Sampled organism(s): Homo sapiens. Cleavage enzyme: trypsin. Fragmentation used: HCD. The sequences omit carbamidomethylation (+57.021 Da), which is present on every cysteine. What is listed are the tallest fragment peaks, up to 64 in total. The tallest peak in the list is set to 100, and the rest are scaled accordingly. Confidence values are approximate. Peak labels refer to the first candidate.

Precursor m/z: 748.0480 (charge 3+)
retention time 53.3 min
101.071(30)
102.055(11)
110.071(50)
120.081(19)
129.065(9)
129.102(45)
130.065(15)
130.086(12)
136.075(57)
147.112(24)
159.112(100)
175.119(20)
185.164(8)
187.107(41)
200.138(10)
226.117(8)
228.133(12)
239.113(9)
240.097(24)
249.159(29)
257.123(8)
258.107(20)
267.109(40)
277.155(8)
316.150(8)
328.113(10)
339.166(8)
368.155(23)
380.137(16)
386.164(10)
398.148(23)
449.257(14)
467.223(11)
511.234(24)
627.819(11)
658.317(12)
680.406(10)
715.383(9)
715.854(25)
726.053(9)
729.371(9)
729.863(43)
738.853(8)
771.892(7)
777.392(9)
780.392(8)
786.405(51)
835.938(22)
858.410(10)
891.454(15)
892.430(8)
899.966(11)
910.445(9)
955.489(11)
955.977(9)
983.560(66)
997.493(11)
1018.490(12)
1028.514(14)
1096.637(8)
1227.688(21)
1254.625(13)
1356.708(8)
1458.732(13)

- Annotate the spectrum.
  * 147.112 = y1 +K
* 680.406 = y5
* 997.493 = y8 +SDD
* 1254.625 = y11 +SGL
* 627.819 = y11++
* 729.863 = y13++ +GF
* 786.405 = y14++ +I
* 835.938 = y15++ +V
* 899.966 = y16++ +Q
* 1028.514 = y18++ +EQ
* 187.107 = b2 +SV
* 316.150 = b3 +E
* 129.102 = y1-H2O
* 130.086 = y1-NH3
* 777.392 = y14-H2O++
* 891.454 = y16-NH3++
* 955.489 = y17-NH3++
* 159.112 = a2
* 200.138 = int QV-CO
* 228.133 = int QV
* 240.097 = int EQ-H2O
* 257.123 = int QQ
* 258.107 = int EQ
* 368.155 = int EQQ-H2O
* 386.164 = int EQQ
* 101.071 = imm(Q)
* 102.055 = imm(E)
* 120.081 = imm(F)
* 136.075 = imm(Y)

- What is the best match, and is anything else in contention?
  SVEQQVIGFSGLSDDKNYKK
Reliability: 0.99

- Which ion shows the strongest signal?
  At m/z 159.112: a2, corresponding to the first 2 residues (SV), charge 1+, minus CO.

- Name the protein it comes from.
  BAG family molecular chaperone regulator 5 (BAG5, Q9UL15), residues 22 to 41.

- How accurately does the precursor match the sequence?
  We calculate m/z 748.0499, so the error is -2.5 ppm.